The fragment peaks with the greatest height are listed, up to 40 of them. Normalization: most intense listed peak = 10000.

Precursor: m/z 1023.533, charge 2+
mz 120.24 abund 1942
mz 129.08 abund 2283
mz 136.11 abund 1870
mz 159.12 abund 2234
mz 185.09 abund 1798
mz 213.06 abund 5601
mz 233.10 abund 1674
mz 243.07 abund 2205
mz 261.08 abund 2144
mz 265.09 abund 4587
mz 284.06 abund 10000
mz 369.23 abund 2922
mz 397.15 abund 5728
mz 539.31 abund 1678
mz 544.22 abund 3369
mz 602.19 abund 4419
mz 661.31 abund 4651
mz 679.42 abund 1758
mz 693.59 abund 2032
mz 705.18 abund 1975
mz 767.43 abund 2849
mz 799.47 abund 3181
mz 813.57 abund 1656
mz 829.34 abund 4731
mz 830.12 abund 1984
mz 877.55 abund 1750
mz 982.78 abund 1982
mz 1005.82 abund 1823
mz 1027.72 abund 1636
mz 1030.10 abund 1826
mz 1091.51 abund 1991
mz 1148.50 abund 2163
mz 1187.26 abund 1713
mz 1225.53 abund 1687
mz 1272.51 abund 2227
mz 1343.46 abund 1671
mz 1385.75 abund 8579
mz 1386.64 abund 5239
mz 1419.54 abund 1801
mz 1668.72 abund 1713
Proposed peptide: LENSLGGIKDMGGLPDALFV (90%)
Modifications: none
Formula: C91H148N22O29S
Cleavages seen: 6 of 19
Measured neutral mass: 2045.051 Da
Stretches of unproven order: L1-E2, N3-G13, P15-D16, F19-V20
Identified fragments: 243.07 b2, 265.09 y2, 539.31 b5-H2O, 661.31 y6, 679.42 y13-H2O++, 693.59 b14++, 767.43 b8-NH3, 799.47 b16++, 1272.51 b13, 1385.75 b14, 1386.64 b14 iso1, 1668.72 b17

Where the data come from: The proteins underwent trypsin digestion. Recorded with HCD fragmentation (instrument: Orbitrap Fusion). Fragment tolerance: 0.5 m/z.